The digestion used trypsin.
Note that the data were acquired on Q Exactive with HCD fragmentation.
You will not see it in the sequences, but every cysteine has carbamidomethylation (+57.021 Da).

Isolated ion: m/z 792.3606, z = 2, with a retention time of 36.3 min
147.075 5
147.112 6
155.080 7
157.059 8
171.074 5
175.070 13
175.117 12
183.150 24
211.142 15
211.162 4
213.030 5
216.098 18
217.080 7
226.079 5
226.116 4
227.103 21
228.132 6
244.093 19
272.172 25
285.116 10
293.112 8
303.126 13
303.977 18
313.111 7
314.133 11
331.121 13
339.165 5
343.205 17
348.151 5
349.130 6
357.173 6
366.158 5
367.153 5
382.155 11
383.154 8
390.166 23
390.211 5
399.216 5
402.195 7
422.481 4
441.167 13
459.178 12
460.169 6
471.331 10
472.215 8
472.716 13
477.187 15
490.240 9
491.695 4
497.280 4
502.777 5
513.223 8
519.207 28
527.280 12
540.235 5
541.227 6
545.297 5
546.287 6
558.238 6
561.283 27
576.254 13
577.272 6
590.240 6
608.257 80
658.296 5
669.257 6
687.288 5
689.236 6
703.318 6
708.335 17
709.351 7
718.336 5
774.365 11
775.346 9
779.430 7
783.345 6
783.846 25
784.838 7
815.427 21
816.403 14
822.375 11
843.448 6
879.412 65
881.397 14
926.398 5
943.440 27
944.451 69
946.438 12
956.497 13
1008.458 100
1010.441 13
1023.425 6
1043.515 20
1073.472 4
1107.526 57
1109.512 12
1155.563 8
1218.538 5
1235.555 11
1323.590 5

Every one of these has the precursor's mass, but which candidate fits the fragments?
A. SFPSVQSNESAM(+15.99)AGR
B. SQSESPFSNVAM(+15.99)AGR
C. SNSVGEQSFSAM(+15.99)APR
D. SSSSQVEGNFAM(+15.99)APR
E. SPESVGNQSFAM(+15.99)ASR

The answer is D. Matched b and y ions stand at 1 for A, 4 for B, 6 for C, 13 for D and 2 for E.

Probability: 99%
Fragment annotation:
  1008.458 y_9
  944.451 y_9-CH4SO
  879.412 y_8
  1107.526 y_10
  561.283 y_5
  783.846 p-NH3++
  272.172 y_2
  1043.515 y_10-CH4SO
  244.093 b_3-H2O
  708.335 y_6
  343.205 y_3
  477.187 b_5
  331.121 b_4-H2O
  303.126 int. SSQ
  175.070 b_2
  576.254 b_6
  459.178 b_5-H2O
  175.117 y_1
  822.375 y_7
  1235.555 y_11
  285.116 int. SSQ-H2O
  490.240 y_4
  157.059 b_2-H2O
  402.195 int. SSQV
  349.130 b_4
  558.238 b_6-H2O
  1023.425 b_10
  357.173 int. QVE
  460.169 b_5-NH3
  783.345 p-H2O++
  687.288 b_7-H2O
  147.075 a_2
  1218.538 y_11-NH3
  339.165 int. QVE-H2O
  497.280 y_5-CH4SO